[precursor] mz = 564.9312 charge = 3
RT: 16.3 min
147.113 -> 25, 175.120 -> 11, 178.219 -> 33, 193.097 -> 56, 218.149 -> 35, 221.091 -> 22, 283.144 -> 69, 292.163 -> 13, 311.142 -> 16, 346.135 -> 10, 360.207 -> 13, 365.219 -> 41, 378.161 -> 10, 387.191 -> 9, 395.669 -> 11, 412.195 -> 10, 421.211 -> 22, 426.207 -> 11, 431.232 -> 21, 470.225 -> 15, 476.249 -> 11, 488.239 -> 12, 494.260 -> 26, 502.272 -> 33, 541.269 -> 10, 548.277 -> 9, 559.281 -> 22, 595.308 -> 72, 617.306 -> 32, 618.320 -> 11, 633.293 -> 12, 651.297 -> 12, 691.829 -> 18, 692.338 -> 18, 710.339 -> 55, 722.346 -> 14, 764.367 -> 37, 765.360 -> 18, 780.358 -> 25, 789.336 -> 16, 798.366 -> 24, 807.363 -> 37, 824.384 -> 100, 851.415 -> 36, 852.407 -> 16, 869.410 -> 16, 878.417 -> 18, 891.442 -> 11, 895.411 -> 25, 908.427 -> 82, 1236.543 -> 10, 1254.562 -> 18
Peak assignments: 147.113 (y1), 218.149 (y2), 365.219 (y3), 494.260 (y4), 595.308 (y5), 710.339 (y6), 824.384 (y7), 895.411 (y8), 1254.562 (y11), 691.829 (y12(2+)), 311.142 (b2), 798.366 (b6), 869.410 (b7), 476.249 (y4-H2O), 692.338 (y6-H2O), 807.363 (y7-NH3), 1236.543 (y11-H2O), 780.358 (b6-H2O), 426.207 (b7-H2O(2+)), 283.144 (a2), 387.191 (KEE internal), 421.211 (YKE internal), 488.239 (KEET internal)
Peptide: FYKEETANDTEFAK, high, 99%
Mods: none | Precursor mass error: +2.3 ppm | Matched intensity: 53% | Backbone bonds with an ion: 10 of 13 | Precursor neutral mass: 1691.772 Da

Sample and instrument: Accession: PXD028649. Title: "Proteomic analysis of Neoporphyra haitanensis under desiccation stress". Derived from Pyropia haitanensis. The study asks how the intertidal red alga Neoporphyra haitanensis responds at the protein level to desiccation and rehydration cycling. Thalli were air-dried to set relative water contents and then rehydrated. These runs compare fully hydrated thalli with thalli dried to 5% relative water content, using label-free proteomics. Sample conditions: material: thalli; treatment: desiccation to 5% relative water content. Proteins were cut into peptides with trypsin. Fragmentation: HCD; instrument: Orbitrap Fusion Lumos.